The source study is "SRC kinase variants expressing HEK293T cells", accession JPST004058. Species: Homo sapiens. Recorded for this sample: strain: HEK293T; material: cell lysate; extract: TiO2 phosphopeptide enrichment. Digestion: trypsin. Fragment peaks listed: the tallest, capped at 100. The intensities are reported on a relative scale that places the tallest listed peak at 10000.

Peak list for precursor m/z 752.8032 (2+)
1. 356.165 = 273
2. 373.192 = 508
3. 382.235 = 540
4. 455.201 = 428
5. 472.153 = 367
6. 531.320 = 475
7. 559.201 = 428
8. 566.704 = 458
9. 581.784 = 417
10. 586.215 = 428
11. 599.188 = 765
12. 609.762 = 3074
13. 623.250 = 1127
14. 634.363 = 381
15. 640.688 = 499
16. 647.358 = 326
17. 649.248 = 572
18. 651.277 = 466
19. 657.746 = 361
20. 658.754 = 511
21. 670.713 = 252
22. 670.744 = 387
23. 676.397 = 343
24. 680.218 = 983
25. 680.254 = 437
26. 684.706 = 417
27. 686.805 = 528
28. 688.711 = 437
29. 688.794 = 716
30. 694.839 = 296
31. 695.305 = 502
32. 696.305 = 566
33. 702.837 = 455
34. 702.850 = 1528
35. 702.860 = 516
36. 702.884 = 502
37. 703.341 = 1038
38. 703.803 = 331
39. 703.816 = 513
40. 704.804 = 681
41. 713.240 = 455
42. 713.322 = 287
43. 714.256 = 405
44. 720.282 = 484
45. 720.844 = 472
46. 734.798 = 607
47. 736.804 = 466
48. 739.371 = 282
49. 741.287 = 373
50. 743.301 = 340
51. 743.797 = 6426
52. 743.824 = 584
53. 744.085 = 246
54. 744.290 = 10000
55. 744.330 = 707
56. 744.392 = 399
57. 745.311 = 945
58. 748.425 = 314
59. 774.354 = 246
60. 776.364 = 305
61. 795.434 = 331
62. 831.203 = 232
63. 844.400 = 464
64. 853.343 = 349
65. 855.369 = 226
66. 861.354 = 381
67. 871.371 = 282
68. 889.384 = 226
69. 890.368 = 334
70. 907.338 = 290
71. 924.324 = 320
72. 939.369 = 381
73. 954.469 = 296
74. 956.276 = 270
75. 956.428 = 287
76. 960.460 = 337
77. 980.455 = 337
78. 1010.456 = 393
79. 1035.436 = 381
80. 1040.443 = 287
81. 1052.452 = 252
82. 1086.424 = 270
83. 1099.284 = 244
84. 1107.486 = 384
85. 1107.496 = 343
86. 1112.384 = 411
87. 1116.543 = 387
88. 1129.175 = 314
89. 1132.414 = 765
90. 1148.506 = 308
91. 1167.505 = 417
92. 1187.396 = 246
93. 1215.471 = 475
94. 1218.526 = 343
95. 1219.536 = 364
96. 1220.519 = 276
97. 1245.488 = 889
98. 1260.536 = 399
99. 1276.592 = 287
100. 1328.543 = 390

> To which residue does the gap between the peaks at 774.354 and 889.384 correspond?
The two peaks differ by 115.030; this matches aspartate (D), residue mass 115.027.

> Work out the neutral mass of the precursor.
Evaluating 2 × (m/z − 1.00728) gives 1503.592 Da.

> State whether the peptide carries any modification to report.
Yes, specifically phosphorylation on Y4 and phosphorylation on Y6.

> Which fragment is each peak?
356.165 b3-NH3
373.192 b3
531.320 y4
566.704 y7²⁺
599.188 b4-NH3
623.250 y8²⁺
670.744 b9-H2O²⁺
680.254 y9-NH3²⁺
703.816 parent-H3PO4²⁺
713.240 b5-H2O
743.797 parent-H2O²⁺
744.290 parent-NH3²⁺
774.354 y5
871.371 y6-H2O
889.384 y6
956.276 b6-H2O
1132.414 y7
1245.488 y8

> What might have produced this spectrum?
QMLY(+79.97)DY(+79.97)VERK
Reliability: 99%